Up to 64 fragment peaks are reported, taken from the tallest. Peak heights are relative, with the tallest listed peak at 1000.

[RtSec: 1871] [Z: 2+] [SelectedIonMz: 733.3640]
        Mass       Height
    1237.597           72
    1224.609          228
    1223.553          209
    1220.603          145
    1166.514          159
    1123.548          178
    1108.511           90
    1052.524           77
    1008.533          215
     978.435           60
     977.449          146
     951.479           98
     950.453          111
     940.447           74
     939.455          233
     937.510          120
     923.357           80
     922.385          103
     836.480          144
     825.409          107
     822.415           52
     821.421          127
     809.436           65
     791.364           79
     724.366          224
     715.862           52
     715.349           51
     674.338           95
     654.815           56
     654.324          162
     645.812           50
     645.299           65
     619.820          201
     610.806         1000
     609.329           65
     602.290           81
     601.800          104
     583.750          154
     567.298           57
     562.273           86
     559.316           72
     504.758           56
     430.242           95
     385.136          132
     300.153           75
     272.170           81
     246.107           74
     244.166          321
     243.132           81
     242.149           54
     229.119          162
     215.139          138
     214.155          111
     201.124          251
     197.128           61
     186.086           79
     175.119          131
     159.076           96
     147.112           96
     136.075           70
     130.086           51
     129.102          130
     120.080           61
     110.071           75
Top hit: DIANLNSFQQTSK (high)
Chemical formula: C62H100N18O23; Precursor error: -5.1 ppm; Explained intensity: 33%; Bonds covered: 6 of 12; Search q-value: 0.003; Protein match: RAB41, member RAS oncogene family (rab41, A0A8D3DWY1); Location: 97-109; Taxon: Scophthalmus maximus; Observed mass: 1464.713 Da; Peptide ends: one end was not made by the enzyme; Order not shown by the fragments: D1-I2, S7-S12
Assigned peaks:
* 147.112 = y1
* 825.409 = y7
* 939.455 = y8
* 1052.524 = y9
* 1237.597 = y11
* 229.119 = b2
* 300.153 = b3
* 129.102 = y1-H2O
* 130.086 = y1-NH3
* 1220.603 = y11-NH3
* 610.806 = y11-NH3++
* 201.124 = a2
* 724.366 = prec-H2O++
* 120.080 = immonium F

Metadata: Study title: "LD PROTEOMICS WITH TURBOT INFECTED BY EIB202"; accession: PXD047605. The sample analysed here came from Scophthalmus maximus. Conditions of this sample: material: liver lipid droplets; time: 48 hours post-injection; treatment: PBS injection (control). The sample was digested using trypsin. The mass spectrometer used was Q Exactive HF, with HCD as the fragmentation method.